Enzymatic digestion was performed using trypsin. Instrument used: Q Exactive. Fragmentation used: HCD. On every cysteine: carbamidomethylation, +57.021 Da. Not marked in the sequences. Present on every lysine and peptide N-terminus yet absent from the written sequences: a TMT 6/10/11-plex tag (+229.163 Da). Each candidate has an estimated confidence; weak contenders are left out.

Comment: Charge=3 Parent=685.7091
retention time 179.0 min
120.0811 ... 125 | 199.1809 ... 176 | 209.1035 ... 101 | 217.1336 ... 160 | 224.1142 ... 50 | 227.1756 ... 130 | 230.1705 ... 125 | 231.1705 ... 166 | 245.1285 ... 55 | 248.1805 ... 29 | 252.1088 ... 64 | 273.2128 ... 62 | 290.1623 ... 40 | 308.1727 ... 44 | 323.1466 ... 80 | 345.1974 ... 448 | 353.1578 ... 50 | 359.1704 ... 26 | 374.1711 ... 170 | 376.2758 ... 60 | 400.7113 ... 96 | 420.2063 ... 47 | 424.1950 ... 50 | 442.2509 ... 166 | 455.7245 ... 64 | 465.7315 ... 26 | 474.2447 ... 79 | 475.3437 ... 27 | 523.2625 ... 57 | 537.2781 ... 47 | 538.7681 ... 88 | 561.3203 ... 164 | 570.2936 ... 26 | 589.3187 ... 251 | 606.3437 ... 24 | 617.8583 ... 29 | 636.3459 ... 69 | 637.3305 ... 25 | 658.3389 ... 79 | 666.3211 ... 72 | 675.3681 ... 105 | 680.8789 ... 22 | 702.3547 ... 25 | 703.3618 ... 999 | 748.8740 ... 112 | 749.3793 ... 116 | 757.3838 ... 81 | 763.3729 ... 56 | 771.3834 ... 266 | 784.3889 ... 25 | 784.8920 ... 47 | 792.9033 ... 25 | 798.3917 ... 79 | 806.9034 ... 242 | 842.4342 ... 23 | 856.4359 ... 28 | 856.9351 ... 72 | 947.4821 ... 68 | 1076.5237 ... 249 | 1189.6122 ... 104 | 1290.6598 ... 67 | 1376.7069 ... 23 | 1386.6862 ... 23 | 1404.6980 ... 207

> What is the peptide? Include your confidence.
1. DPFNPFELTNHAVLLV | high, 99%

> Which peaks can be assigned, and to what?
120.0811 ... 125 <imm F> | 199.1809 ... 176 <internal LL-CO> | 209.1035 ... 101 <internal HA> | 217.1336 ... 160 <internal PF-CO> | 224.1142 ... 50 <internal NH-CO> | 227.1756 ... 130 <internal LL> | 230.1705 ... 125 <tag ion> | 231.1705 ... 166 <y2> | 245.1285 ... 55 <internal PF> | 248.1805 ... 29 <unknown> | 252.1088 ... 64 <internal NH> | 273.2128 ... 62 <unknown> | 290.1623 ... 40 <unknown> | 308.1727 ... 44 <internal HAV> | 323.1466 ... 80 <internal NHA> | 345.1974 ... 448 <b1> | 353.1578 ... 50 <internal TNH> | 359.1704 ... 26 <internal PFN> | 374.1711 ... 170 <internal PFE> | 376.2758 ... 60 <unknown> | 400.7113 ... 96 <unknown> | 420.2063 ... 47 <unknown> | 424.1950 ... 50 <internal TNHA> | 442.2509 ... 166 <b2> | 455.7245 ... 64 <unknown> | 465.7315 ... 26 <unknown> | 474.2447 ... 79 <unknown> | 475.3437 ... 27 <unknown> | 523.2625 ... 57 <unknown> | 537.2781 ... 47 <unknown> | 538.7681 ... 88 <unknown> | 561.3203 ... 164 <a3> | 570.2936 ... 26 <unknown> | 589.3187 ... 251 <b3> | 606.3437 ... 24 <unknown> | 617.8583 ... 29 <unknown> | 636.3459 ... 69 <unknown> | 637.3305 ... 25 <unknown> | 658.3389 ... 79 <unknown> | 666.3211 ... 72 <unknown> | 675.3681 ... 105 <a4> | 680.8789 ... 22 <unknown> | 702.3547 ... 25 <unknown> | 703.3618 ... 999 <b4> | 748.8740 ... 112 <unknown> | 749.3793 ... 116 <unknown> | 757.3838 ... 81 <unknown> | 763.3729 ... 56 <unknown> | 771.3834 ... 266 <b11++> | 784.3889 ... 25 <unknown> | 784.8920 ... 47 <unknown> | 792.9033 ... 25 <unknown> | 798.3917 ... 79 <b12-NH3++> | 806.9034 ... 242 <b12++> | 842.4342 ... 23 <unknown> | 856.4359 ... 28 <b13++> | 856.9351 ... 72 <unknown> | 947.4821 ... 68 <b6> | 1076.5237 ... 249 <b7> | 1189.6122 ... 104 <b8> | 1290.6598 ... 67 <b9> | 1376.7069 ... 23 <a10> | 1386.6862 ... 23 <b10-H2O> | 1404.6980 ... 207 <b10>

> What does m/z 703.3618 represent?
m/z 703.3618, ion b4, the first 4 residues (DPFN), charge 1+.